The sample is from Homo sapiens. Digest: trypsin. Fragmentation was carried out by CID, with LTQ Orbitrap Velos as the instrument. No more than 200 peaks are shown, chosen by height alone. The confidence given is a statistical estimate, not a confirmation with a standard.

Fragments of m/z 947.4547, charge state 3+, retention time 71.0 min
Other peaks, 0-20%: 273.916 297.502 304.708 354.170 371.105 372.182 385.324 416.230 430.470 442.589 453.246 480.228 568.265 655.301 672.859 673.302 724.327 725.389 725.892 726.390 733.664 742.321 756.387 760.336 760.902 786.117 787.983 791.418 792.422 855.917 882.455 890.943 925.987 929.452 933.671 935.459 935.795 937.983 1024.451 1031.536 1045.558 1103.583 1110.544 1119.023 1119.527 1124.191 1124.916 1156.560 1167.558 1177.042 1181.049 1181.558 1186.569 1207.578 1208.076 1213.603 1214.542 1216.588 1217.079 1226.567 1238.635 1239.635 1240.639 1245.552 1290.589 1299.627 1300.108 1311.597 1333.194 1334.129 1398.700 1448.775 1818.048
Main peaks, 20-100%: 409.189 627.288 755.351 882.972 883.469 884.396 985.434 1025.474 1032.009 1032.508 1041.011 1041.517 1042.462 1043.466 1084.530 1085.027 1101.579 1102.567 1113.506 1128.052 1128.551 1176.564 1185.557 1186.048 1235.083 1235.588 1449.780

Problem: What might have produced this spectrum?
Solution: EIEVDSSPSVLEILDTAGTEQFASM(ox)R
How sure: very high, 99%

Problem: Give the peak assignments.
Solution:
- 409.19: y(3)
- 480.23: y(4)
- 627.29: y(5)
- 755.35: y(6)
- 884.40: y(7)
- 985.43: y(8)
- 1042.46: y(9)
- 1113.51: y(10)
- 1214.54: y(11)
- 1041.01: y(19)++
- 1084.53: y(20)++
- 1128.05: y(21)++
- 1185.56: y(22)++
- 1235.08: y(23)++
- 1299.63: y(24)++
- 372.18: b(3)
- 673.30: b(6)
- 760.34: b(7)
- 1156.56: b(11)
- 1398.70: b(13)
- 1024.45: y(9)-H2O
- 1032.01: y(19)-H2O++
- 1119.02: y(21)-H2O++
- 1176.56: y(22)-H2O++
- 1177.04: y(22)-NH3++
- 1226.57: y(23)-NH3++
- 1290.59: y(24)-H2O++
- 354.17: b(3)-H2O
- 568.27: b(5)-H2O
- 655.30: b(6)-H2O
- 742.32: b(7)-H2O
- 1025.47: b(10)-H2O
- 1032.51: y(19)-H2O++ 13C
- 1041.52: y(19)++ 13C
- 1043.47: y(9) 13C
- 1085.03: y(20)++ 13C
- 1119.53: y(21)-H2O++ 13C
- 1128.55: y(21)++ 13C
- 1235.59: y(23)++ 13C

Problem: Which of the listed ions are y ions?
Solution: y3, y4, y5, y6, y7, y8, y9, y10, y11, y19, y20, y21, y22, y23 and y24.

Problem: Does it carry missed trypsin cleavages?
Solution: Zero.

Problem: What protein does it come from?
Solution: Ras-related protein Rap-2a (RAP2A, P10114), residues 43 to 68; it is shared, with other genes numbering 2.